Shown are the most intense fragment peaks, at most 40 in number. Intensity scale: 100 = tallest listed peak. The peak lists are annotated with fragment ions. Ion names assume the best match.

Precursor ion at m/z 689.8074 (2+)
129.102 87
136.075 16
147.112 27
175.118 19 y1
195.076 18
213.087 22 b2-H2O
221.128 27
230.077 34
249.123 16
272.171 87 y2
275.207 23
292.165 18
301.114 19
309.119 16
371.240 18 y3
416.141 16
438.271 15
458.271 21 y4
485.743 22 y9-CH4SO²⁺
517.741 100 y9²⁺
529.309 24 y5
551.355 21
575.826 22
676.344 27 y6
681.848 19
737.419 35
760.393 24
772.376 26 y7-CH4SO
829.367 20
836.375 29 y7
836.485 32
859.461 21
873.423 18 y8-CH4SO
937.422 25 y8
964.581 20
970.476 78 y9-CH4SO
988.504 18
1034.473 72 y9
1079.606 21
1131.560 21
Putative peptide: ETNPTC[Carbamidomethyl]M[Oxidation]ASVPR 0.99
Modified residues: carbamidomethylation on C6 and oxidation on M7; Elemental formula: C54H91N17O21S2; Theoretical neutral mass: 1377.6017 Da; Precursor error: -1.0 ppm; Share of listed intensity explained: 49%; Backbone bonds with an ion: 9 of 11; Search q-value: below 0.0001; Residues whose order the peaks leave open: E1-N3
Probable co-eluting peptide: NDADKVADIYKK, charge 2, m/z 690.36; its peaks: 147.112 = y1, 230.077 = b2, 275.207 = y2, 301.114 = b3, 416.141 = b4, 438.271 = y3, 551.355 = y4, 737.419 = y6, 829.367 = b8, 836.485 = y7, 964.581 = y8, 1079.606 = y9

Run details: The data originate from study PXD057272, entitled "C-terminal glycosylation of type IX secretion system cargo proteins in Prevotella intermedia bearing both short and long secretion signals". Organism: Prevotella intermedia ATCC 25611 = DSM 20706. Sample conditions: strain: ATCC 25611; medium: brain-heart infusion and tryptic soy broth with hemin, vitamin K and cysteine; time: 24 h growth. Proteins were digested with trypsin. For these measurements the instrument was Orbitrap Fusion Lumos.